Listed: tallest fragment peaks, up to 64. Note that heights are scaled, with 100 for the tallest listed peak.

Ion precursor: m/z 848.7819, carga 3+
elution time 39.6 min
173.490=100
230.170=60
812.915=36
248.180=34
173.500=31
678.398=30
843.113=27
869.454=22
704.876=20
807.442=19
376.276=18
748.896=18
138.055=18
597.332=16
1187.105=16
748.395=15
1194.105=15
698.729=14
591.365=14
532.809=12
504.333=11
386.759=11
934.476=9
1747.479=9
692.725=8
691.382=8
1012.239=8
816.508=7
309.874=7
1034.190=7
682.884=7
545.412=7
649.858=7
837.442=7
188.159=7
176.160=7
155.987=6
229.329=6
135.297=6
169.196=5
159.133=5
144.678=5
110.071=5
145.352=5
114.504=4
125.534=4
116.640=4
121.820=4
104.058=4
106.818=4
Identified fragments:
376.276 → y1 +K[+229.1629]
504.333 → y2 +Q
591.365 → y3 +S
678.398 → y4 +S
807.442 → y5 +E
532.809 → b4^2
597.332 → b5^2 +E
704.876 → b7^2 +SQ
748.395 → b8^2 +S
812.915 → b9^2 +E
869.454 → b10^2 +L
843.113 → p-17^3
230.170 → intact tag
748.896 → b8^2 M+1
Sequences that fit:
* [+229.1629]-QK[+229.1629]YE[+57.0215]ESQSELESSQK[+229.1629], 0.60
Neutral mass: 2543.324 Da

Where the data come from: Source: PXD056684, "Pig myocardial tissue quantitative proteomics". Sampled organism(s): Sus scrofa domesticus. Conditions of this sample: strain: Large White; material: myocardial tissue. Enzyme: trypsin. Instrument = Orbitrap Fusion; fragmentation = HCD.